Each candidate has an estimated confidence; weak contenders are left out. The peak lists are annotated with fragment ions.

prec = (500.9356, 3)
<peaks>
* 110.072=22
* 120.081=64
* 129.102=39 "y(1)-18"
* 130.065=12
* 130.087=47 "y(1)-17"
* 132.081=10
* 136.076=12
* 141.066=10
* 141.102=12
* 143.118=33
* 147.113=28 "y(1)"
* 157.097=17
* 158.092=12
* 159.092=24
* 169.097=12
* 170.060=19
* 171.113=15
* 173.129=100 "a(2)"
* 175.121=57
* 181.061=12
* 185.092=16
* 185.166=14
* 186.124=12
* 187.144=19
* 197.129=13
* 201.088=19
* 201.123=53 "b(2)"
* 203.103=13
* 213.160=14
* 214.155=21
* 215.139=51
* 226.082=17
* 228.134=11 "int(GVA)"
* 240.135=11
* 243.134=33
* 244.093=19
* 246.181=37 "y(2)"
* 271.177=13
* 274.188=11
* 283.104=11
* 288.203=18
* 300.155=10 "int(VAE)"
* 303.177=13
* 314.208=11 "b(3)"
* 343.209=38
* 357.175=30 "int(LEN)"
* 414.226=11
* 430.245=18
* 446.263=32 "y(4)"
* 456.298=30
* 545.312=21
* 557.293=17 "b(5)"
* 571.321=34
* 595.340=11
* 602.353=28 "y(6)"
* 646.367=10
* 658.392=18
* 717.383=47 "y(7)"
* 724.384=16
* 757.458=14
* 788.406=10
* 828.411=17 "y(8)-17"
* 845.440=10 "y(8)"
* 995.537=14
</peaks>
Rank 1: TVLENVQDGVAEVK - 0.99
Elemental formula: C64H109N17O24; Theoretical neutral mass: 1499.7831 Da; Error: +1.2 ppm; Explained intensity: 36%; Cleavages seen: 9 of 13; Observed mass: 1499.785 Da

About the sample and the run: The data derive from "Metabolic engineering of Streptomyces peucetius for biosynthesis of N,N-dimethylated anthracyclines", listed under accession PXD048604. The sample originates from Streptomyces peucetius subsp. caesius. The sample was digested using trypsin. The peptide ions were fragmented by HCD; the mass spectrometer was Q Exactive HF.